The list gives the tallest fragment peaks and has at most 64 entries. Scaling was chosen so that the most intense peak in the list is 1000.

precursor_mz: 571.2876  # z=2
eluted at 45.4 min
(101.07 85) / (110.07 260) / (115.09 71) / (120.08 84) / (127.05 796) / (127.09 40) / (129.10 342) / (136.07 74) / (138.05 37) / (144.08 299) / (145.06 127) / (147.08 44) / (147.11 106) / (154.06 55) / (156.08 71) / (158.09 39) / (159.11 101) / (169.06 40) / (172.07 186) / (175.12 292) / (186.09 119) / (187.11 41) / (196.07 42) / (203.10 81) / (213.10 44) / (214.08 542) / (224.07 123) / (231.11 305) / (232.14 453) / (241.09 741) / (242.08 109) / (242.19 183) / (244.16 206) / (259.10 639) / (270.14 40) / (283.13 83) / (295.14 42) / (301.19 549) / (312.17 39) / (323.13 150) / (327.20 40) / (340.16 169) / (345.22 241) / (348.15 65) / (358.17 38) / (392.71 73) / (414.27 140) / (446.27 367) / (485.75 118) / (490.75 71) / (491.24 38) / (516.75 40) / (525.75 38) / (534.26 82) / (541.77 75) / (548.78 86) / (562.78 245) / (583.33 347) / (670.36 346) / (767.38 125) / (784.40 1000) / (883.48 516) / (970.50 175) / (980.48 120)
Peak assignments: y7 = 784.40 | b2-H2O = 241.09 | b2 = 259.10 | y8 = 883.48 | y2 = 232.14 | y4 = 446.27 | y5 = 583.33 | y6 = 670.36 | a2 = 231.11 | a1 = 144.08 | y1 = 175.12 | immonium H = 110.07 | p-NH3^2+ = 562.78 | y3 = 345.22 | b1 = 172.07 | y9 = 970.50 | b3-H2O = 340.16 | y7-NH3 = 767.38 | y9^2+ = 485.75 | b2-NH3 = 242.08 | int. SV-CO = 159.11 | y7^2+ = 392.71 | int. SV = 187.11 | y1-NH3 = 158.09 | b3 = 358.17
Best candidate: [Carbamidomethyl]-NSVNSHTIGR
Est. probability: 90%
PTMs: carbamidomethylation on the N-terminus | Formula: C45H76N18O17 | Monoisotopic mass: 1140.5636 Da | Share of listed intensity explained: 59% | Bond coverage: 9 of 9 | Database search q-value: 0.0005 | Species: Homo sapiens | Observed mass: 1140.561 Da | Order taken from the database: none

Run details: Species sampled: Homo sapiens. Recorded for this sample: material: tape-stripped skin stratum corneum; clinical group: normal skin. Proteins were digested with trypsin. Which instrument and fragmentation? Q Exactive and HCD.